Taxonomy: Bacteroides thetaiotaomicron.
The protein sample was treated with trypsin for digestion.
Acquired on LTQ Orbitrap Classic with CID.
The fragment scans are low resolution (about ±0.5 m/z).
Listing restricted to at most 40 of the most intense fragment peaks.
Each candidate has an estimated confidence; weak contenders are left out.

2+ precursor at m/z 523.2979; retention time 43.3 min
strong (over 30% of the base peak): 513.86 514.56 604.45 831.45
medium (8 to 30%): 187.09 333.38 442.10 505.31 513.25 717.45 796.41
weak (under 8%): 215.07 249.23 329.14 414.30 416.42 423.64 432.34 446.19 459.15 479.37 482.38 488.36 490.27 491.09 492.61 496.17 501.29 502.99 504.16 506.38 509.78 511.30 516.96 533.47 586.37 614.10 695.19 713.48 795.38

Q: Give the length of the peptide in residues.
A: Length: 10 residues.

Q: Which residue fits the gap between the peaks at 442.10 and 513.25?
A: The difference is 71.15, which corresponds to alanine (A), residue mass 71.04.

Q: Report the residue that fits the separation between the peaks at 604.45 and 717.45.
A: Delta = 113.00; match: leucine or isoleucine (L/I) (residue mass 113.08).

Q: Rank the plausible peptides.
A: DVNIATVSVK (prob. 99%)

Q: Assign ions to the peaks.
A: 187.09 is a2 | 215.07 is b2 | 329.14 is b3 | 333.38 is y3 | 416.42 is y8(2+) | 432.34 is y4 | 442.10 is b4 | 496.17 is b5-NH3 | 513.25 is b5 | 513.86 is parent-H2O(2+) | 533.47 is y5 | 604.45 is y6 | 713.48 is b7 | 717.45 is y7 | 831.45 is y8

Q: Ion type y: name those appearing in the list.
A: y3, y4, y5, y6, y7 and y8.

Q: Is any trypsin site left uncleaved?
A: Missed sites: 0.